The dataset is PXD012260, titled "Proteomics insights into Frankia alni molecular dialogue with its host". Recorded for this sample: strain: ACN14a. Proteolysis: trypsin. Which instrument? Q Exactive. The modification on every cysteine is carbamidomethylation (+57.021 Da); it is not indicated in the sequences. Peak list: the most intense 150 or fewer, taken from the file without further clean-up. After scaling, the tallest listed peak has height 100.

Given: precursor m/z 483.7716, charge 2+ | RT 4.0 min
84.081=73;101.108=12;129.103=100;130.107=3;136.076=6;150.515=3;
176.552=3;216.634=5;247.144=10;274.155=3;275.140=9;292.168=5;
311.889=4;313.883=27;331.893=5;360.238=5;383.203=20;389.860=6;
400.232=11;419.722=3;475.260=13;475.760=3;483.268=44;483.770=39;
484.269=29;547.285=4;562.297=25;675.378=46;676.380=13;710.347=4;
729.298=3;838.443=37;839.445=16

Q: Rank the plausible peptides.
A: {"KYISDRGK": 0.99}

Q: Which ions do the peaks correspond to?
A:
imm K-NH3 84.081
a1 101.108
y1-H2O 129.103
y1-H2O+i 130.107
imm Y 136.076
b2-H2O 274.155
b2-NH3 275.140
b2 292.168
y3 360.238
y7²⁺ 419.722
y4 475.260
precursor²⁺ 483.770
precursor²⁺+i 484.269
y5 562.297
y6 675.378
y6+i 676.380
y7 838.443
y7+i 839.445

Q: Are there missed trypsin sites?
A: The enzyme failed to cut after K1 and R6, giving a count of 2.